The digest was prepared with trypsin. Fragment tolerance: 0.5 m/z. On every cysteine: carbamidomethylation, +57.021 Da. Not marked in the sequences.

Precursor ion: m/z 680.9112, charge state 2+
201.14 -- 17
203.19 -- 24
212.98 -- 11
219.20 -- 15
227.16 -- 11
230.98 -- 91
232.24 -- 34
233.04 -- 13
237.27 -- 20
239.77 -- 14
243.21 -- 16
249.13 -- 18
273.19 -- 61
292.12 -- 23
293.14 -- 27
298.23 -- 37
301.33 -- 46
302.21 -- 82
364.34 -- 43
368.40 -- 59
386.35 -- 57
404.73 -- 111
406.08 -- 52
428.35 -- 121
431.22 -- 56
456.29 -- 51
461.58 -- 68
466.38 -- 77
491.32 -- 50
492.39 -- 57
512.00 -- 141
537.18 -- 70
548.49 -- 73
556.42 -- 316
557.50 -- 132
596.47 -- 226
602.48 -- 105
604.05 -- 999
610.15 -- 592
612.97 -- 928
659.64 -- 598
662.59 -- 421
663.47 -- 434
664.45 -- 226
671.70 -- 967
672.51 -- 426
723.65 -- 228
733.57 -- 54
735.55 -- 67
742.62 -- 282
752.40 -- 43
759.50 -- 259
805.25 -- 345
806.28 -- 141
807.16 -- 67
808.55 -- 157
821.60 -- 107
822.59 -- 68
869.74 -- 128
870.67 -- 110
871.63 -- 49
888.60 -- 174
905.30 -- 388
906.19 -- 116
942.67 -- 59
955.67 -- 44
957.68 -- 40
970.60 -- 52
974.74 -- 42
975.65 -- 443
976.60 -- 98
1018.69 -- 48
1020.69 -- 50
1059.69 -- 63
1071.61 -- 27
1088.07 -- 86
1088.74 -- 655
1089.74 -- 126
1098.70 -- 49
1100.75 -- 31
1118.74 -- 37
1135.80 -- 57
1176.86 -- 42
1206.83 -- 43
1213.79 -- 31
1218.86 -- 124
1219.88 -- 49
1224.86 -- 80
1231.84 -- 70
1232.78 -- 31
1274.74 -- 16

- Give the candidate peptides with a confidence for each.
  K[+8.0142]K[+8.0142]LSEYGLQLR[+10.0083] (prob. 99%)

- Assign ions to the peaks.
  604.05 -> y10-H2O^2+; 671.70 -> parent-H2O^2+; 612.97 -> y10^2+; 1088.74 -> y9; 975.65 -> y8; 759.50 -> y6; 596.47 -> y5; 888.60 -> y7; 1089.74 -> y9 13C; 602.48 -> b5; 976.60 -> y8 13C; 1224.86 -> y10; 822.59 -> b7; 273.19 -> b2; 368.40 -> b3-H2O; 386.35 -> b3; 1206.83 -> y10-H2O; 1176.86 -> b10; 957.68 -> y8-H2O; 298.23 -> y2; 1071.61 -> y9-NH3